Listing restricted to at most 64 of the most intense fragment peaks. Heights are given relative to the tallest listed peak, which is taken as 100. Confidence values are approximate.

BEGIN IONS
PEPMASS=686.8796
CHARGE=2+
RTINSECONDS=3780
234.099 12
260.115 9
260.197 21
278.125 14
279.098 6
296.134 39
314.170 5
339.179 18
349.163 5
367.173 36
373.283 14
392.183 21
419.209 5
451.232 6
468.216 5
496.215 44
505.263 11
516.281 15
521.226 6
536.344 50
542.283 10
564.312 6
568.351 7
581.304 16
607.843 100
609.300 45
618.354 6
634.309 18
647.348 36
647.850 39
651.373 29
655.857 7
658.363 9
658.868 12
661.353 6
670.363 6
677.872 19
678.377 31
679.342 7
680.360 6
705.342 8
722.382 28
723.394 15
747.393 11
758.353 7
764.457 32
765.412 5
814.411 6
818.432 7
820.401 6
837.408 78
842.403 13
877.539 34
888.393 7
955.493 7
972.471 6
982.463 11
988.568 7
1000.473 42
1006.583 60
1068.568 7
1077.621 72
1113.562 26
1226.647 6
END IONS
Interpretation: GTHAEIIDYLLK [very high, 99%]
Modified residues: none; Error: +3.5 ppm; Share of listed intensity explained: 76%; Bond coverage: 11 of 11; Precursor neutral mass: 1371.745 Da; Stretches of unproven order: none
Peak identities: 260.197: y2; 373.283: y3; 536.344: y4; 651.373: y5; 764.457: y6; 877.539: y7; 1006.583: y8; 1077.621: y9; 607.843: y10++; 658.363: y11++; 296.134: b3; 367.173: b4; 496.215: b5; 609.300: b6; 722.382: b7; 837.408: b8; 419.209: b8++; 1000.473: b9; 1113.562: b10; 1226.647: b11; 988.568: y8-H2O; 278.125: b3-H2O; 349.163: b4-H2O; 982.463: b9-H2O; 339.179: a4; 581.304: a6; 677.872: precursor-H2O++; 279.098: DY internal; 314.170: AEI internal; 392.183: IDY internal; 451.232: HAEI internal; 505.263: IIDY internal; 658.868: y11++ 13C; 678.377: precursor-H2O++ 13C

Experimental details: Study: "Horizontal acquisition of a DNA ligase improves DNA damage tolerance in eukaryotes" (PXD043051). The sample was prepared from Adineta vaga. Experimental condition: material: whole animal soluble protein extract. Proteolytic enzyme: trypsin. Acquisition was done on timsTOF Pro.